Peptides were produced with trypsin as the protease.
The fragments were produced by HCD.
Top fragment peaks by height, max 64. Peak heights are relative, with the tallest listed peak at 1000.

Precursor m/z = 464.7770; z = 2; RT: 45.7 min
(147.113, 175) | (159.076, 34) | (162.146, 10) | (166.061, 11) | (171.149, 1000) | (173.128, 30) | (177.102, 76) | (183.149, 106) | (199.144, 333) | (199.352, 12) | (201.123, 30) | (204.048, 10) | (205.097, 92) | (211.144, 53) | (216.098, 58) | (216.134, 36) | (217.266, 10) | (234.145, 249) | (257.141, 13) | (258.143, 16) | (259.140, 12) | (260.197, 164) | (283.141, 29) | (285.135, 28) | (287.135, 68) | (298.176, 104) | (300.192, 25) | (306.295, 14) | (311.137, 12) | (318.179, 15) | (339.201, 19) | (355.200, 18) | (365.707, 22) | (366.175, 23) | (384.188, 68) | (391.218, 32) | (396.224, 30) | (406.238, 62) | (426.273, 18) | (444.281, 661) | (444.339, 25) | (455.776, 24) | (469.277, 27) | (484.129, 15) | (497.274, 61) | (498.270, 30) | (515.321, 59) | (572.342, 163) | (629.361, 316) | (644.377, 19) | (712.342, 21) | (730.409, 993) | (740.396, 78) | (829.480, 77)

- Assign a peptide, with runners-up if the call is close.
  VVTGGAPISK (secure, 99%)

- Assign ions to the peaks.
  a(2) 171.149, y(8) 730.409, y(4) 444.281, b(2) 199.144, y(7) 629.361, y(2) 234.145, y(1) 147.113, y(6) 572.342, PI-CO internal 183.149, PIS internal 298.176, y(9) 829.480, TGGA internal 287.135, y(9)-H2O++ 406.238, y(5) 515.321, TGG internal 216.098, PI internal 211.144, y(2)-H2O 216.134, TG internal 159.076, b(5)-H2O 396.224, VT internal 201.123, VT-CO internal 173.128, GGAP internal 283.141, b(3) 300.192, prec-H2O++ 455.776, y(8)++ 365.707, b(4)-H2O 339.201, y(4)-H2O 426.273, VTG internal 258.143

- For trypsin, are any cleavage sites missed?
  Missed cleavages: none.

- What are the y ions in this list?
  y1, y2, y4, y5, y6, y7, y8 and y9.

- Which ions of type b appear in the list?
  b2 and b3.